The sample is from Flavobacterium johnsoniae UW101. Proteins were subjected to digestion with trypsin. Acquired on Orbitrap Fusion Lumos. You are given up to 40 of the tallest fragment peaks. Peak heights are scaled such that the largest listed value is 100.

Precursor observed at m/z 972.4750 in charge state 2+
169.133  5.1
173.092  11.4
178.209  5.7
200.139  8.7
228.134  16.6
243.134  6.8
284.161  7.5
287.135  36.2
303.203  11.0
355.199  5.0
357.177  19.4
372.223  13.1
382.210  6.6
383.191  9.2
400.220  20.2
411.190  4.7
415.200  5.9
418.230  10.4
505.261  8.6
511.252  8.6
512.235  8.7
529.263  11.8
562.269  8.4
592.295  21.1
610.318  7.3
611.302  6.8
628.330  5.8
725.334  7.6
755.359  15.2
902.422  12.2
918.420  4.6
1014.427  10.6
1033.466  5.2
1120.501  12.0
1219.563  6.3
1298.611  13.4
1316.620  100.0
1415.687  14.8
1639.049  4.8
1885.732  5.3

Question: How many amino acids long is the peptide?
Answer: 18 amino acid residues.

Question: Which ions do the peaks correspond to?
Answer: 173.092 is b2, 200.139 is NL-28 internal, 228.134 is NL internal, 243.134 is LE internal, 284.161 is PVS internal, 287.135 is b3, 303.203 is y3, 357.177 is NLE internal, 372.223 is a4, 382.210 is b4-18, 383.191 is b4-17, 400.220 is b4, 415.200 is PVSM internal, 418.230 is y4, 505.261 is y5, 511.252 is b5-18, 512.235 is b5-17, 529.263 is b5, 562.269 is PVSMF internal, 592.295 is y6, 610.318 is b6-18, 611.302 is b6-17, 628.330 is b6, 725.334 is PVSMFY internal, 755.359 is y7, 902.422 is y8, 1033.466 is y9, 1120.501 is y10, 1219.563 is y11, 1298.611 is y12-18, 1316.620 is y12, 1415.687 is y13

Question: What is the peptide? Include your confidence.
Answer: TANLEVPVSMFYSSN(+0.98)GVK
Certainty: 99%
Close rivals: -

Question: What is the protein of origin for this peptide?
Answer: YD repeat protein (Fjoh_2667, A5FDH9), residues 75 to 92.

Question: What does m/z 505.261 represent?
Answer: The peak at m/z 505.261 is y5: the last 5 residues (SNGVK), charge 1+.

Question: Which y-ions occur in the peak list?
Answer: y3, y4, y5, y6, y7, y8, y9, y10, y11, y12 and y13.